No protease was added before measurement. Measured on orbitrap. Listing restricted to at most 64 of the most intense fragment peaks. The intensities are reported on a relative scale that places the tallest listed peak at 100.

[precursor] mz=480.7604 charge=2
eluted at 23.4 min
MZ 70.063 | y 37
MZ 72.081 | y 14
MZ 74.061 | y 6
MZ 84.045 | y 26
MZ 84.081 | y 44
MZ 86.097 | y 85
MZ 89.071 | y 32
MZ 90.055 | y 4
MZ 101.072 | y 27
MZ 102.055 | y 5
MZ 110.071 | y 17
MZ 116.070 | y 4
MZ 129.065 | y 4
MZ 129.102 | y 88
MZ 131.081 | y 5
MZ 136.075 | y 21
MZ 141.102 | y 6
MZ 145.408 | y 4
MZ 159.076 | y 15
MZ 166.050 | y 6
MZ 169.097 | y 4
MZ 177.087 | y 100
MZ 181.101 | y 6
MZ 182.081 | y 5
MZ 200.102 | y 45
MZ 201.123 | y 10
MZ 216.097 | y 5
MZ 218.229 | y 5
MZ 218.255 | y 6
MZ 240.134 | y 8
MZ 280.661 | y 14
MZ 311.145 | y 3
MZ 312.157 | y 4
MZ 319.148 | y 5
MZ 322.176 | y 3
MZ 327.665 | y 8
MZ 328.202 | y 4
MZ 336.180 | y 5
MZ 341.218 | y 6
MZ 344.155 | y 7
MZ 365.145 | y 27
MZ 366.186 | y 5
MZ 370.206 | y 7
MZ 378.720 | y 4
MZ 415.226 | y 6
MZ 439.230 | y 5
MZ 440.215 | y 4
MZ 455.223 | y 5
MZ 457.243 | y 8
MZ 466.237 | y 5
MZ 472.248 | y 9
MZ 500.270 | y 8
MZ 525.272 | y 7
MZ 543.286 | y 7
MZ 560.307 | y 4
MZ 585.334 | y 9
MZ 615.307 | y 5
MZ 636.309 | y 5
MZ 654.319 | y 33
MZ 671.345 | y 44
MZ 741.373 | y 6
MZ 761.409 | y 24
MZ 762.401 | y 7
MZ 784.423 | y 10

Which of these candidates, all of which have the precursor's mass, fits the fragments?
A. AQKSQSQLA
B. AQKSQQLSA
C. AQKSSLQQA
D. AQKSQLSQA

The answer is B, AQKSQQLSA. Ion matches (b and y): 6 for A, 10 for B, 5 for C and 6 for D.

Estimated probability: 0.99
Ions assigned: 84.045 is immonium Q-17, 84.081 is immonium K-17, 86.097 is immonium L/I, 90.055 is y1, 101.072 is immonium Q, 159.076 is y2-18, 177.087 is y2, 200.102 is b2, 201.123 is internal-LS, 216.097 is internal-SQ, 327.665 is b6-17^2+, 328.202 is b3, 336.180 is b6^2+, 344.155 is internal-SQQ, 370.206 is internal-QQL, 415.226 is b4, 472.248 is parent-17^2+, 525.272 is b5-18, 543.286 is b5, 615.307 is y6-18, 654.319 is b6-17, 671.345 is b6, 761.409 is y7, 784.423 is b7